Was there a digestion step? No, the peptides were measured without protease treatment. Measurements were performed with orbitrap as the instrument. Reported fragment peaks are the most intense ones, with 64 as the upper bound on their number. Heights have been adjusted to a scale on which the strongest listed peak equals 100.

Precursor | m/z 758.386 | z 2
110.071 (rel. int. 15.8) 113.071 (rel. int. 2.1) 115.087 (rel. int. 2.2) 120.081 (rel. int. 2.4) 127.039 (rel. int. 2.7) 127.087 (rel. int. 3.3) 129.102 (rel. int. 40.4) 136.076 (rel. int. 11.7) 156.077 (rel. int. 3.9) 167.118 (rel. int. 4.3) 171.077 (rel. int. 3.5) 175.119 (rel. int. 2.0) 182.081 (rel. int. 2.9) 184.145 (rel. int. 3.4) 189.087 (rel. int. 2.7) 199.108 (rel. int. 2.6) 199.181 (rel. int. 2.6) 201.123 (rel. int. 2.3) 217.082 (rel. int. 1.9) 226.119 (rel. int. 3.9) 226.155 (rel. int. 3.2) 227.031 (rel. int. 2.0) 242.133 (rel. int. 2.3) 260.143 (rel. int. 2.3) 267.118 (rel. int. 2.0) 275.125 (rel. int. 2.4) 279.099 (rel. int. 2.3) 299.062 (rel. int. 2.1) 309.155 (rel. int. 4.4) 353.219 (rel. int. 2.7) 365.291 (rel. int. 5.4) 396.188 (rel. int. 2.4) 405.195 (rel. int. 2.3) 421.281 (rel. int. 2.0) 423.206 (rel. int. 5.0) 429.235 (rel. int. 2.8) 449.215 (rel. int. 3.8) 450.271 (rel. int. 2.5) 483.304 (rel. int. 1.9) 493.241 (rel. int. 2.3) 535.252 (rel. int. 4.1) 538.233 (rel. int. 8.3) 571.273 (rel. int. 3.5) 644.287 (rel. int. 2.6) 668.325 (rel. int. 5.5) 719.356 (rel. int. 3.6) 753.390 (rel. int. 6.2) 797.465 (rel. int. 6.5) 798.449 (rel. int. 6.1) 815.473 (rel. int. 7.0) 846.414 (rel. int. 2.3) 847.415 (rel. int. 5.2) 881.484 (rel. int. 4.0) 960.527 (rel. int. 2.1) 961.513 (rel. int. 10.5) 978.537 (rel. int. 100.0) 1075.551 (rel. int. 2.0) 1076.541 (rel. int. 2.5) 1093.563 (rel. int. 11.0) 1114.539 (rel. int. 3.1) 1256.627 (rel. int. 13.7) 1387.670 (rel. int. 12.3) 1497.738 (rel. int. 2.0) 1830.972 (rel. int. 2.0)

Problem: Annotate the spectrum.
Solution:
182.081,y1
753.390,y6
881.484,y7
978.537,y8
1093.563,y9
1256.627,y10
1387.670,y11
260.143,b2
423.206,b3
538.233,b4
279.099,y2-NH3
960.527,y8-H2O
961.513,y8-NH3
1075.551,y9-H2O
1076.541,y9-NH3
242.133,b2-H2O
405.195,b3-H2O
846.414,b7-H2O
201.123,int. SL
226.155,int. PK
483.304,int. PKTR
136.076,Imm-Y

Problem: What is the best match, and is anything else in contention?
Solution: KMYDPKTRSLNY
ID confidence: very strong
Next best: none found